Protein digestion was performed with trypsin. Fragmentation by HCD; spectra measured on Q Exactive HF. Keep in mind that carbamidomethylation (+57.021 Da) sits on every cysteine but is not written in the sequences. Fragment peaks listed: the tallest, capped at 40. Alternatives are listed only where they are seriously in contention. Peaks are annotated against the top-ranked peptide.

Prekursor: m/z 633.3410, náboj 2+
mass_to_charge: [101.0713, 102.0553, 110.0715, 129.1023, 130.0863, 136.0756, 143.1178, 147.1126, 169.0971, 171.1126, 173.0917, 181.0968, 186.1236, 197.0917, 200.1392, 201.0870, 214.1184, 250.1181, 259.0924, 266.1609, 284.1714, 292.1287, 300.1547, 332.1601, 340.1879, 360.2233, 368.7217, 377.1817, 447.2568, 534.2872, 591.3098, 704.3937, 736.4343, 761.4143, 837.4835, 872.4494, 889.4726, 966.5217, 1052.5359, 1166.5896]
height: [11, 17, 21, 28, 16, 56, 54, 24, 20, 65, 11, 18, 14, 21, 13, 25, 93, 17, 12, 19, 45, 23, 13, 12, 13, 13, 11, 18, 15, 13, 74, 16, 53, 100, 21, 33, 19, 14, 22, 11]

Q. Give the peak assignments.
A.
147.11	y1+
284.17	y2+
736.43	y6+
368.72	y6++
837.48	y7+
966.52	y8+
171.11	b2+
300.15	b3+
129.10	y1-H2O+
130.09	y1-NH3+
266.16	y2-H2O+
143.12	a2+
340.19	internal-PEL
102.06	E immonium
110.07	H immonium

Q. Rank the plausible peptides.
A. VAEETPELIHK
Match confidence: confident

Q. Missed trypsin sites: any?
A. None.